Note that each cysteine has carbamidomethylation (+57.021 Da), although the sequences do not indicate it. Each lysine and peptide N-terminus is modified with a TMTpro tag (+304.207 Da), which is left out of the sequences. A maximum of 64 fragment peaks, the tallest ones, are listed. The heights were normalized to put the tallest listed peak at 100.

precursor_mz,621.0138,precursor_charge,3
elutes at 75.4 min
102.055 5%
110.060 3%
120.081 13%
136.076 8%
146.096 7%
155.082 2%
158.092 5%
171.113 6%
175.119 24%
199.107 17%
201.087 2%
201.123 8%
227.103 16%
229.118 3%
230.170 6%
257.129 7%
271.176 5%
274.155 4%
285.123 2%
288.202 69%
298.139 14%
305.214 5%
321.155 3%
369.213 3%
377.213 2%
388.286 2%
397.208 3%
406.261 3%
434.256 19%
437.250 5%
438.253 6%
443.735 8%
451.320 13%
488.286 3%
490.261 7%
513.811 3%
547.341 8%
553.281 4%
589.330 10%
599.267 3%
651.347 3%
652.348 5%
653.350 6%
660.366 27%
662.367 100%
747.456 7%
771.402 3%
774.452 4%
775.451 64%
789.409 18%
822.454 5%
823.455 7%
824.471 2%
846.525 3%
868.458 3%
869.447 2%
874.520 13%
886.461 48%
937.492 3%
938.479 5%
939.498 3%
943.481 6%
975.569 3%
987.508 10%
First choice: EIDLVTPEAVSDLR
Estimated probability: 99%
Modified residues: only the fixed ones; Elemental formula: C75[13C]7H138N18[15N]2O28; Theoretical neutral mass: 1860.0165 Da; Precursor error: +1.6 ppm; Matched intensity: 79%; Bond coverage: 12 of 13; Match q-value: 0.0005; Order not fixed by the main ion series: S11-D12
Peak identities:
102.055 5% <imm E>
110.060 3% <?>
120.081 13% <?>
136.076 8% <?>
146.096 7% <?>
155.082 2% <?>
158.092 5% <y1-NH3>
171.113 6% <int. AV>
175.119 24% <y1>
199.107 17% <int. TP>
201.087 2% <int. EA>
201.123 8% <int. VT>
227.103 16% <int. PE>
229.118 3% <int. ID>
230.170 6% <?>
257.129 7% <?>
271.176 5% <y2-NH3>
274.155 4% <?>
285.123 2% <?>
288.202 69% <y2>
298.139 14% <int. PEA>
305.214 5% <intact tag>
321.155 3% <?>
369.213 3% <?>
377.213 2% <?>
388.286 2% <?>
397.208 3% <int. PEAV>
406.261 3% <a1>
434.256 19% <b1>
437.250 5% <?>
438.253 6% <?>
443.735 8% <y8^2>
451.320 13% <?>
488.286 3% <?>
490.261 7% <y4>
513.811 3% <?>
547.341 8% <b2>
553.281 4% <?>
589.330 10% <y5>
599.267 3% <int. PEAVSD>
651.347 3% <?>
652.348 5% <?>
653.350 6% <?>
660.366 27% <y6>
662.367 100% <b3>
747.456 7% <a4>
771.402 3% <y7-H2O>
774.452 4% <?>
775.451 64% <b4>
789.409 18% <y7>
822.454 5% <?>
823.455 7% <?>
824.471 2% <?>
846.525 3% <a5>
868.458 3% <y8-H2O>
869.447 2% <?>
874.520 13% <b5>
886.461 48% <y8>
937.492 3% <?>
938.479 5% <?>
939.498 3% <?>
943.481 6% <?>
975.569 3% <b6>
987.508 10% <y9>

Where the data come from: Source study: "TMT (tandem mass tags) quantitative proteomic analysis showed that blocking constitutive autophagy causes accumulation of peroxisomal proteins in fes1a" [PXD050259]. The material is from Arabidopsis thaliana. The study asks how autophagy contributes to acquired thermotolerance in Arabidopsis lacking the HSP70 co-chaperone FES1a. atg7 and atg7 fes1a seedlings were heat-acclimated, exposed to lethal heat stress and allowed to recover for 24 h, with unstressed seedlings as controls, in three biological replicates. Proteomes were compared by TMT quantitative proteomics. The sample: material: seedlings; medium: MS solid medium. Protease for the digest: trypsin. Instrument and fragmentation method: Q Exactive HF, HCD.